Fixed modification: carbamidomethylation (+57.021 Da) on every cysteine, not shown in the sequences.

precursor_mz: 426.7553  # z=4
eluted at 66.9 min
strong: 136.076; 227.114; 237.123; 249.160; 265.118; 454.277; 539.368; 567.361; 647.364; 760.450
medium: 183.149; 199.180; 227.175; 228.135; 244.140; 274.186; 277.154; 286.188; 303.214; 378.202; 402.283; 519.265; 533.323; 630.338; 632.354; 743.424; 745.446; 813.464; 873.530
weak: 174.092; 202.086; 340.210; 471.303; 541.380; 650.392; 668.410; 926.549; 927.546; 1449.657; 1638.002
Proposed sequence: SRPLLTYILNMVRK - 0.99
Modifications: none
Precursor mass error: +0.3 ppm
Observed mass: 1702.992 Da
Residues whose order the peaks leave open: S1-R2, P3-L4, R13-K14
Assigned peaks:
| m/z | ion |
|---|---|
| 454.277 | b(4) |
| 136.076 | immonium Y |
| 237.123 | internal TY-CO |
| 760.450 | y(6) |
| 647.364 | y(5) |
| 567.361 | b(5) |
| 249.160 | internal YI-CO |
| 227.114 | b(2)-NH3 |
| 265.118 | internal TY |
| 539.368 | a(5) |
| 873.530 | y(7) |
| 533.323 | y(4) |
| 402.283 | y(3) |
| 244.140 | b(2) |
| 199.180 | internal LL-CO |
| 630.338 | y(5)-NH3 |
| 303.214 | y(2) |
| 277.154 | internal YI |
| 743.424 | y(6)-NH3 |
| 286.188 | y(2)-NH3 |
| 813.464 | b(7)-H2O |
| 378.202 | internal LTY |
| 228.135 | internal LN |
| 227.175 | internal LL |
| 650.392 | b(6)-H2O |
| 927.546 | b(8)-H2O M+1 |
| 926.549 | b(8)-H2O |
| 668.410 | b(6) |

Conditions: The sample: organism: Helicobacter pylori. The proteins were cleaved with trypsin.